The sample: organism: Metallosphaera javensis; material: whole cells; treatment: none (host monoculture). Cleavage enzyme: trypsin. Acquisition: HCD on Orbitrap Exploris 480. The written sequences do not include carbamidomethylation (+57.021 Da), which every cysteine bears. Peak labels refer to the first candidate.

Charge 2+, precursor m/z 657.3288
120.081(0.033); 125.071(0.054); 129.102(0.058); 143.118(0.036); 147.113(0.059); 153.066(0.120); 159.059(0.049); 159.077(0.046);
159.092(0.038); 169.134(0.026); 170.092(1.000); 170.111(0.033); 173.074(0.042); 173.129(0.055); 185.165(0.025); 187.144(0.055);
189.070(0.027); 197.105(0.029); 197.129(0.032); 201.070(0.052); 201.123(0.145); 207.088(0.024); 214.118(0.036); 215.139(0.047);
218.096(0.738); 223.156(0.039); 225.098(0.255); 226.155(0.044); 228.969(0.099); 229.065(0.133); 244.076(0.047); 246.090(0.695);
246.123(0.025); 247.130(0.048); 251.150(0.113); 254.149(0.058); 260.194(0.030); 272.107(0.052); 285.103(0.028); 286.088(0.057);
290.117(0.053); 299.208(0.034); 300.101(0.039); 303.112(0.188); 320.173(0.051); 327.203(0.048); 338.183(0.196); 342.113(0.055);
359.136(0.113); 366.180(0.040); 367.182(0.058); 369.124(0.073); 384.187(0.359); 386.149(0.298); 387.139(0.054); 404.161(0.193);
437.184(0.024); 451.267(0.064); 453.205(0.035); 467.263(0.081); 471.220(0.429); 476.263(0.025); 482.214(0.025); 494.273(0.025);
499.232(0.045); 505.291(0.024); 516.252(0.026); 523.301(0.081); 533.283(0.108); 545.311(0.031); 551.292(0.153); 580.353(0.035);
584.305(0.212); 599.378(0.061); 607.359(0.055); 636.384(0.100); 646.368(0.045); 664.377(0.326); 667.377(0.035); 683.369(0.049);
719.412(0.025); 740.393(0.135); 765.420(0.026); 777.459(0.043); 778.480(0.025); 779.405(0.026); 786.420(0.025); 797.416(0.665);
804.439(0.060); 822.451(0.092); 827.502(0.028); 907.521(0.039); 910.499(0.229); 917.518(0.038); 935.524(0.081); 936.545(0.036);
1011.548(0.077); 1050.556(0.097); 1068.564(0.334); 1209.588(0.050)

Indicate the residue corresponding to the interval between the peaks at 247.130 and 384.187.
gap=137.057; residue=histidine (H); residue mass=137.059

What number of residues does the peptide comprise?
Number of residues: 13.

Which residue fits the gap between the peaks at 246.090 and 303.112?
That is a gap of 57.022, so it matches glycine (G) (residue mass 57.021).

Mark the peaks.
159.077: internal GT
173.129: internal IS-CO
187.144: internal TI-CO
189.070: internal MG
197.105: internal SH-CO
197.129: internal TI-H2O
201.123: internal IS
207.088: internal SH-H2O
214.118: internal GGV
215.139: internal TI
218.096: a2
223.156: internal HL-CO
225.098: internal SH
229.065: b2-NH3
246.090: b2
247.130: y2
251.150: internal HL
272.107: internal MGT-H2O
285.103: b3-H2O
286.088: b3-NH3
290.117: internal MGT
303.112: b3
320.173: internal ISH-H2O
327.203: internal IGGV
338.183: internal ISH
366.180: y3-H2O
384.187: y3
386.149: b4-H2O
404.161: b4
451.267: internal ISHL
453.205: y4-H2O
471.220: y4
499.232: b5-H2O
584.305: y5
683.369: y6
740.393: y7
779.405: y8-H2O
797.416: y8
910.499: y9
1011.548: y10
1050.556: y11-H2O
1068.564: y11

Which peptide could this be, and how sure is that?
* NMGTIGGVISHLD (99%)

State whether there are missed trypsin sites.
The peptide contains none.